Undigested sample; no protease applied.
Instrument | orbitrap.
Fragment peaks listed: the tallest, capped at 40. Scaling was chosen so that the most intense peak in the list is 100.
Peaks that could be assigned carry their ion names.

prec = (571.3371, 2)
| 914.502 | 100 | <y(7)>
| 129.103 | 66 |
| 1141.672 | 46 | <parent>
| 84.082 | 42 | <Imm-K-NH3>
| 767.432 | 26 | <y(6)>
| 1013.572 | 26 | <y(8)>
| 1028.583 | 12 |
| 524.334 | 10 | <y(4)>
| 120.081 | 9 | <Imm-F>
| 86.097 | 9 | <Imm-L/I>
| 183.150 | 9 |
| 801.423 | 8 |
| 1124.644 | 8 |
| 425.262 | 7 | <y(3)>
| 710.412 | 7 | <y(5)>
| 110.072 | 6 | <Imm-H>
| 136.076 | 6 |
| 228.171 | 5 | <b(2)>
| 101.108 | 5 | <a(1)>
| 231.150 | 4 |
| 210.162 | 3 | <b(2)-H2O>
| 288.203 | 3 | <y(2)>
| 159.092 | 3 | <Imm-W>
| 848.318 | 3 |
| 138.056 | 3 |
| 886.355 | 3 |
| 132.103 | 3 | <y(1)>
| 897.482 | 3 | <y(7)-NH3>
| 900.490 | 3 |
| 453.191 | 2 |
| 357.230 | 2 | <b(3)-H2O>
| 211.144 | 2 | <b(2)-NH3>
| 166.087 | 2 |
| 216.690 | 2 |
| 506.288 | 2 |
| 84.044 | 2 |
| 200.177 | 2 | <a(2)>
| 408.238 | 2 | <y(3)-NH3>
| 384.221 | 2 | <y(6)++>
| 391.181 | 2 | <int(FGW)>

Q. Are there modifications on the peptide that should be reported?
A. None.

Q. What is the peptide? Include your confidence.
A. KVFGWVHRL (very high, 99%)

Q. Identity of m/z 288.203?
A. The ion at m/z 288.203 is y(2), corresponding to the last 2 residues (RL), charge 1+.

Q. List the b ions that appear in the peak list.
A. b2.

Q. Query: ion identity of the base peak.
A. That peak, m/z 914.502, is y(7): the last 7 residues (FGWVHRL), charge 1+.

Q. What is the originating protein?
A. Asparagine--tRNA ligase, cytoplasmic (NARS1, O43776), residues 129 to 137.